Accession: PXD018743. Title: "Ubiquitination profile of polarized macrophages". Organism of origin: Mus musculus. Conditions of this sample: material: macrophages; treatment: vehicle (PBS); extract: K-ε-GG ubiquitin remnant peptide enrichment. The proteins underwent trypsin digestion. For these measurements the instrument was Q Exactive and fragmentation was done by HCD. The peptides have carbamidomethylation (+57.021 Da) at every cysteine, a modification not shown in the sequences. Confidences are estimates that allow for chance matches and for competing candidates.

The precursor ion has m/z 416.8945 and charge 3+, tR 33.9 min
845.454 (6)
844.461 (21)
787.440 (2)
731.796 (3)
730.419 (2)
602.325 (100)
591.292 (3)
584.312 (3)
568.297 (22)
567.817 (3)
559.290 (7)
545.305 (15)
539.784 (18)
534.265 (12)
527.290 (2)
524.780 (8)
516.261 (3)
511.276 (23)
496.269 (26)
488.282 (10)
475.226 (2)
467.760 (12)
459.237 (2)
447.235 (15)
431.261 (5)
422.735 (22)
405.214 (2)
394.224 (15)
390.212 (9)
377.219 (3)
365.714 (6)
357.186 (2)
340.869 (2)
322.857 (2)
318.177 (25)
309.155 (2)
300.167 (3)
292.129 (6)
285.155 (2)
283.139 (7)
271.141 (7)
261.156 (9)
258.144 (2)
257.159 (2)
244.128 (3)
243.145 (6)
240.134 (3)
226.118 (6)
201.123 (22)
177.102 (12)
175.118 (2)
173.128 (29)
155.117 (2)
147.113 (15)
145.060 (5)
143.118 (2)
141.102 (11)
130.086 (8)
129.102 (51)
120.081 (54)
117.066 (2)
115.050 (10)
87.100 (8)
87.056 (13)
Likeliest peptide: ISGFK(gg)GGGLGNK
Reliability: 99%
Molecular formula: C54H89N17O17; Mass error: -0.5 ppm; Explained intensity: 76%; Cleavages seen: 11 of 11; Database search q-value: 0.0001; Source protein: BTB/POZ domain-containing adapter for CUL3-mediated RhoA degradation protein 2 (Tnfaip1, O70479); Protein positions: 17-28
Interpreted peaks: 147.113 -> y(1), 261.156 -> y(2), 318.177 -> y(3), 431.261 -> y(4), 488.282 -> y(5), 545.305 -> y(6), 602.325 -> y(7), 844.461 -> y(8), 422.735 -> y(8)(2+), 496.269 -> y(9)(2+), 524.780 -> y(10)(2+), 568.297 -> y(11)(2+), 201.123 -> b(2), 258.144 -> b(3), 405.214 -> b(4), 129.102 -> y(1)-H2O, 130.086 -> y(1)-NH3, 243.145 -> y(2)-H2O, 244.128 -> y(2)-NH3, 300.167 -> y(3)-H2O, 559.290 -> y(11)-H2O(2+), 240.134 -> b(3)-H2O, 173.128 -> a(2), 377.219 -> a(4), 115.050 -> int(GG), 117.066 -> int(SG-CO), 145.060 -> int(SG), 285.155 -> int(LGN), 292.129 -> int(SGF), 357.186 -> int(K(gg)GG), 390.212 -> int(FK(gg)), 447.235 -> int(GFK(gg)), 534.265 -> int(SGFK(gg)), 87.056 -> imm(N), 120.081 -> imm(F)